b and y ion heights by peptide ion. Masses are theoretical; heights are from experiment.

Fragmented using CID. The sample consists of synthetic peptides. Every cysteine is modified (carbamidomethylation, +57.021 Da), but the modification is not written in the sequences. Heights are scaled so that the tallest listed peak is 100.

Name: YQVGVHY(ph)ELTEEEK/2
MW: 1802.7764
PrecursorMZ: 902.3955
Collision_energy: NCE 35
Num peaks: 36
276.155 8 y(2)+
292.129 15 b(2)+
391.198 31 b(3)+
405.198 20 y(3)+
439.211 1 y(7)++
448.219 6 b(4)+
464.192 6 b(7)++
528.713 7 b(8)++
534.241 17 y(4)+
547.287 12 b(5)+
560.726 3 y(8)++
585.255 9 b(9)++
629.255 17 y(9)++
635.288 13 y(5)+
635.779 8 b(10)++
678.790 3 y(10)++
684.346 14 b(6)+
700.300 6 b(11)++
707.300 26 y(11)++
748.372 8 y(6)+
756.835 100 y(12)++
820.864 16 y(13)++
829.343 24 b(13)++
877.415 26 y(7)+
927.376 13 b(7)+
1056.419 17 b(8)+
1120.445 38 y(8)+
1169.503 28 b(9)+
1257.504 65 y(9)+
1270.550 20 b(10)+
1356.572 15 y(10)+
1399.593 27 b(11)+
1413.593 49 y(11)+
1512.662 14 y(12)+
1528.636 33 b(12)+
1657.678 13 b(13)+

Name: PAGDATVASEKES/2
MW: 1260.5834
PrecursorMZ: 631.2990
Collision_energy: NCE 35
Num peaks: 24
226.119 2 b(3)+
235.092 3 y(2)+
341.146 25 b(4)+
363.187 9 y(3)+
412.183 10 b(5)+
425.711 2 y(8)++
492.230 8 y(4)+
513.230 7 b(6)+
514.256 4 b(11)++
547.254 1 y(11)++
579.262 100 y(5)+
582.773 2 y(12)++
612.299 14 b(7)+
650.299 34 y(6)+
683.336 12 b(8)+
749.368 19 y(7)+
770.368 4 b(9)+
850.415 20 y(8)+
899.411 13 b(10)+
921.452 18 y(9)+
1027.505 15 b(11)+
1036.479 3 y(10)+
1093.501 26 y(11)+
1164.538 10 y(12)+

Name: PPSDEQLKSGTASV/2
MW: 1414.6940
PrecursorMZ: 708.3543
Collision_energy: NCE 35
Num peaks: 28
282.145 6 b(3)+
325.179 4 y(7)++
397.172 29 b(4)+
434.225 4 y(5)+
491.746 6 b(9)++
510.272 2 y(10)++
520.256 6 b(10)++
521.257 18 y(6)+
526.214 22 b(5)+
567.786 4 y(11)++
570.780 8 b(11)++
606.299 6 b(12)++
611.302 12 y(12)++
649.352 59 y(7)+
654.273 35 b(6)+
659.828 100 y(13)++
762.436 18 y(8)+
767.357 59 b(7)+
890.494 8 y(9)+
895.452 63 b(8)+
982.484 8 b(9)+
1019.537 14 y(10)+
1039.505 2 b(10)+
1134.564 4 y(11)+
1140.553 8 b(11)+
1211.590 2 b(12)+
1221.596 6 y(12)+
1318.649 10 y(13)+

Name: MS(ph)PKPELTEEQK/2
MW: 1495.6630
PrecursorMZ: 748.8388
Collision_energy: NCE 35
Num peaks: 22
275.171 6 y(2)+
299.046 6 b(2)+
374.198 1 y(6)++
404.214 4 y(3)+
438.719 1 y(7)++
482.714 1 b(8)++
487.245 5 y(8)++
524.194 8 b(4)+
533.257 9 y(4)+
551.293 2 y(9)++
599.819 100 y(10)++
621.247 3 b(5)+
634.304 12 y(5)+
675.786 20 b(11)++
683.319 11 y(11)++
863.373 2 b(7)+
973.484 84 y(8)+
1093.464 5 b(9)+
1101.579 3 y(9)+
1198.631 7 y(10)+
1222.506 9 b(10)+
1350.565 8 b(11)+

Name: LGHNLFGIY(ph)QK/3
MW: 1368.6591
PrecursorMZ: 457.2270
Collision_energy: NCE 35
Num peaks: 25
171.113 2 b(2)+
259.604 3 y(3)++
268.153 4 b(5)++
275.171 3 y(2)+
308.172 1 b(3)+
316.146 12 y(4)++
341.687 35 b(6)++
344.657 59 y(5)++
370.198 6 b(7)++
418.191 32 y(6)++
422.215 4 b(4)+
426.740 14 b(8)++
474.733 2 y(7)++
518.201 85 y(3)+
531.755 1 y(8)++
535.299 16 b(5)+
548.255 3 b(9)++
612.284 4 b(10)++
628.795 9 y(10)++
631.285 15 y(4)+
682.367 30 b(6)+
688.307 100 y(5)+
739.389 19 b(7)+
835.375 5 y(6)+
852.473 2 b(8)+